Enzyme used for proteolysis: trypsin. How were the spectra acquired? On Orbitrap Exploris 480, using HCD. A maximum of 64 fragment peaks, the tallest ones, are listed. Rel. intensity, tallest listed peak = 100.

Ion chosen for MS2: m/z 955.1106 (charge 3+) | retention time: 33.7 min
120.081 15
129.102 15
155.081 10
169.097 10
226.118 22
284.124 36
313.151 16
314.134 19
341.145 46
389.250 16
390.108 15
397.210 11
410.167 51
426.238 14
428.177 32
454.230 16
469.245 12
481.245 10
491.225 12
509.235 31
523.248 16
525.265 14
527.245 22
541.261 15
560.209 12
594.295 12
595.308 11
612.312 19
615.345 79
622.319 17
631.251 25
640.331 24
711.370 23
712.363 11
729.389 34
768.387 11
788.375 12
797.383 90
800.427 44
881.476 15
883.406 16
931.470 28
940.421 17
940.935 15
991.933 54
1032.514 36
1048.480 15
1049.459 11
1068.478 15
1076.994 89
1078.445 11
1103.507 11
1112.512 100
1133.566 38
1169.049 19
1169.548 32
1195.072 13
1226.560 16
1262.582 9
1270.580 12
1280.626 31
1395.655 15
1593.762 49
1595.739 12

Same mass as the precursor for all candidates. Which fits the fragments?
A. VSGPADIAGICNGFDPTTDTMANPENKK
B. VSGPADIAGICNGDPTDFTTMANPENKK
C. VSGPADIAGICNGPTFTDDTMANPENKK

Select B (VSGPADIAGICNGDPTDFTTMANPENKK). Series b and y, matched ions: 19 for A, 25 for B and 20 for C.

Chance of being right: 99%
What each peak is: y21++ (1112.51), y14++ (797.38), y20++ (1076.99), y5 (615.35), y18++ (991.93), y14 (1593.76), internal NPE (341.15), y7 (800.43), y10 (1133.57), internal PAD (284.12), y9 (1032.51), y6 (729.39), y22++ iso1 (1169.55), b6-H2O (509.24), y11 (1280.63), y8 (931.47), b7 (640.33), b8 (711.37), b6 (527.25), b3-H2O (226.12), internal DPT (314.13), y22++ (1169.05), b7-H2O (622.32), y17++ (940.42), y16++ (883.41), y3 (389.25), internal SGPA (313.15), y23++ (1226.56), y19++ (1048.48), y1-H2O (129.10), internal CNGD (390.11), imm(F) (120.08), y12 (1395.66), y20-NH3++ (1068.48), b10 (881.48), internal PADIAG (525.27), b14 (1270.58), y14-H2O++ (788.38), internal PADI (397.21), y6-NH3 (712.36), y21-H2O++ (1103.51), b9 (768.39), internal GP (155.08), b2-H2O (169.10)